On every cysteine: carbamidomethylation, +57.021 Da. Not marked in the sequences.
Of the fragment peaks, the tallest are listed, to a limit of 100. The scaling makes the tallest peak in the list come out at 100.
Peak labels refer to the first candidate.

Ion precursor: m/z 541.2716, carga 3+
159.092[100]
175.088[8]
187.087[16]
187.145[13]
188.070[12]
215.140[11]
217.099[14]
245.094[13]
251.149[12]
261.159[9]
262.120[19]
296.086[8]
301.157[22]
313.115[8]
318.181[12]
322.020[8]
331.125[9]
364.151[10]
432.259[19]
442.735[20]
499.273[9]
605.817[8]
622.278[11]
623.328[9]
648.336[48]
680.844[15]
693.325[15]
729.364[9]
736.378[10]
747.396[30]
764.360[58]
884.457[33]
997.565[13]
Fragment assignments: y6 648.34, y8 884.46, y7 747.40, y3-H2O 301.16, y8^2+ 442.74, y4 432.26, b2 262.12, y12^2+ 680.84, b2-NH3 245.09, int. IH 251.15, int. DTF 364.15, y11^2+ 623.33, int. NDT 331.13, int. FI 261.16, y13-NH3^2+ 729.36, y9^2+ 499.27, int. NDT-H2O 313.12
Best hit: FNDTFIHVTDLSGR
Confidence in the match: near certain
Calculated mass: 1620.7896 Da | Matched intensity: 48% | Bonds covered: 7 of 13 | Stretches of unproven order: F1-N2, T4-F5, T9-D10, L11-R14

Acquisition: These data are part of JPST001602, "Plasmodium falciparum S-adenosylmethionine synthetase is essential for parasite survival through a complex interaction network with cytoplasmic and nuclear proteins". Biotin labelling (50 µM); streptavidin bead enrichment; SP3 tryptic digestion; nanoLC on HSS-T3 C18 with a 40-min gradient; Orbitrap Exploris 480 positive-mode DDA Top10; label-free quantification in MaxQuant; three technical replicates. The enzyme used for digestion was trypsin. Fragmented by HCD.